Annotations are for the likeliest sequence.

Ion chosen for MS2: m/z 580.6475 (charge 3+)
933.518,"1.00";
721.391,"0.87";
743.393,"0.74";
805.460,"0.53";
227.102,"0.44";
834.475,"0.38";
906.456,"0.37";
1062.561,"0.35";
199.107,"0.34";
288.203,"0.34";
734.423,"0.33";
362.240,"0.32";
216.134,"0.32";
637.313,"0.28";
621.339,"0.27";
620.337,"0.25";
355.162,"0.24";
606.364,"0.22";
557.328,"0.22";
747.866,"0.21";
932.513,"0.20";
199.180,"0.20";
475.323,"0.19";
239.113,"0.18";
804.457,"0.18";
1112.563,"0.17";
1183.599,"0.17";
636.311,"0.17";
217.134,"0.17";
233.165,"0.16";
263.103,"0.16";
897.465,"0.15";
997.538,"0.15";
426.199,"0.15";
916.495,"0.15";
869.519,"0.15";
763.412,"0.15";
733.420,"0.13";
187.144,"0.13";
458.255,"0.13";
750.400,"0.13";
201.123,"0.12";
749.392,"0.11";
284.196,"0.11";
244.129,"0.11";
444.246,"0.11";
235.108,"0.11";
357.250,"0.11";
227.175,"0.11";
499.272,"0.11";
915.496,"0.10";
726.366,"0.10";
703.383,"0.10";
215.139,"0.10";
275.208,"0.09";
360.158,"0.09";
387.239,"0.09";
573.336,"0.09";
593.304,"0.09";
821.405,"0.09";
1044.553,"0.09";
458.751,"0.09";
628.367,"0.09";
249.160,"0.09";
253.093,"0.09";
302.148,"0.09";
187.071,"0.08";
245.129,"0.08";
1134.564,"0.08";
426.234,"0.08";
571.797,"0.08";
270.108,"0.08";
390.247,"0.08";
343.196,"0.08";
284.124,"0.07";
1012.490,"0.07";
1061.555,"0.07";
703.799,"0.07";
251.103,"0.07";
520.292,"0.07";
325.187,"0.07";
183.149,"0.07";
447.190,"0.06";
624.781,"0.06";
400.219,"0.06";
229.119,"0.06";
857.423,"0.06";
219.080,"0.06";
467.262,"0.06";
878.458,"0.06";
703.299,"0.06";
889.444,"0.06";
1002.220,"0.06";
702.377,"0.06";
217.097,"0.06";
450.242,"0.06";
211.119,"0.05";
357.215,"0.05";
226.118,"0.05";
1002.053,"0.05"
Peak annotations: 275.208 (y2 +KK); 362.240 (y3 +S); 475.323 (y4 +I); 606.364 (y5 +M); 721.391 (y6 +D); 834.475 (y7 +L); 997.538 (y8 +Y); 499.272 (y8^2); 1112.563 (y9 +D); 1183.599 (y10 +A); 244.129 (b2 +KD); 343.196 (b3 +V); 444.246 (b4 +T); 557.328 (b5 +I); 628.367 (b6 +A); 743.393 (b7 +D); 906.456 (b8 +Y); 1134.564 (b10 +LD); 703.383 (y6-H2O); 226.118 (b2-H2O); 227.102 (b2-NH3); 325.187 (b3-H2O); 426.234 (b4-H2O); 726.366 (b7-NH3); 216.134 (a2); 878.458 (a8); 360.158 (LDM internal); 447.190 (DMIS internal)
ID: KDVTIADYLDMISKK (confident)
Modifications: none; Error: +1.8 ppm; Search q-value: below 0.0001; Source protein: Isoprenyl synthetase (CT0256, Q8KFR6); Residues: 164-178; Organism: Chlorobaculum tepidum; Observed mass: 1738.921 Da

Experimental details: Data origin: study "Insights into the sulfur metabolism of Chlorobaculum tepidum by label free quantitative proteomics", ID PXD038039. Sample origin: Chlorobaculum tepidum TLS. The sample: material: whole cell lysate; time: 20 hours post incubation. The protein sample was treated with trypsin for digestion. Acquired with HCD fragmentation.